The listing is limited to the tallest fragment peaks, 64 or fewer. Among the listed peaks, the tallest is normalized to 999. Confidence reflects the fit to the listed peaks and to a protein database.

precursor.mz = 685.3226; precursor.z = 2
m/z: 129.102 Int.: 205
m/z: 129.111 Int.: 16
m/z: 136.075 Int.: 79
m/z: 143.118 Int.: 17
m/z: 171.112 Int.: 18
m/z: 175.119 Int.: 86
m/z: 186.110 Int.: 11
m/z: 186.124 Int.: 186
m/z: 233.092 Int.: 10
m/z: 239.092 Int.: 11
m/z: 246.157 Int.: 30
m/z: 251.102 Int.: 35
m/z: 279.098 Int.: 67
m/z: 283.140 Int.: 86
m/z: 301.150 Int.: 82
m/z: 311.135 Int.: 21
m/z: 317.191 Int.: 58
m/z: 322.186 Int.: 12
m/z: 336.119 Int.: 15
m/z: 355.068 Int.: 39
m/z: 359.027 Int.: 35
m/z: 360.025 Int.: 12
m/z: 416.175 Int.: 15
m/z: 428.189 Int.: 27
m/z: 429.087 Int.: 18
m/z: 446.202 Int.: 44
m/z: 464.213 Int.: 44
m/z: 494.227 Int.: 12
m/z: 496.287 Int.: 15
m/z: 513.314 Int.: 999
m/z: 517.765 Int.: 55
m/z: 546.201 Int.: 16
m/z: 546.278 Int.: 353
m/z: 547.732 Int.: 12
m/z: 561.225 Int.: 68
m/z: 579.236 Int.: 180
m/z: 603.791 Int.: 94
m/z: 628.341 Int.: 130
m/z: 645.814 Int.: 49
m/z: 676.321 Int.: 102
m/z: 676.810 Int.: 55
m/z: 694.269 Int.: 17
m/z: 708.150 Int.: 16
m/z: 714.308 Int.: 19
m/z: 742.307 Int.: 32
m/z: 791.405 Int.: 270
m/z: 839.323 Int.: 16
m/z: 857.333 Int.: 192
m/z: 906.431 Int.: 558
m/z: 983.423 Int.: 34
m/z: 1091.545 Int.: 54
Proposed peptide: YDGKDYDPVAAR
P(correct): 99%
Modified residues: none
Intensity explained: 86%
Bond coverage: 10 of 11
Observed mass: 1368.631 Da
What each peak is: 136.08: immonium Y, 143.12: int(VA-CO), 171.11: int(VA), 175.12: y1, 186.12: int(GK), 246.16: y2, 251.10: a2, 279.10: b2, 301.15: int(DGK), 317.19: y3, 336.12: b3, 416.18: int(DGKD), 446.20: b4-H2O, 464.21: b4, 496.29: y5-NH3, 513.31: y5, 517.77: y9(2+), 546.28: y10(2+), 561.23: b5-H2O, 579.24: b5, 603.79: y11(2+), 628.34: y6, 676.32: parent-H2O(2+), 676.81: parent-NH3(2+), 714.31: a6, 742.31: b6, 791.41: y7, 839.32: b7-H2O, 857.33: b7, 906.43: y8, 1091.55: y10

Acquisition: The sample is from Homo sapiens. Frag. method: HCD.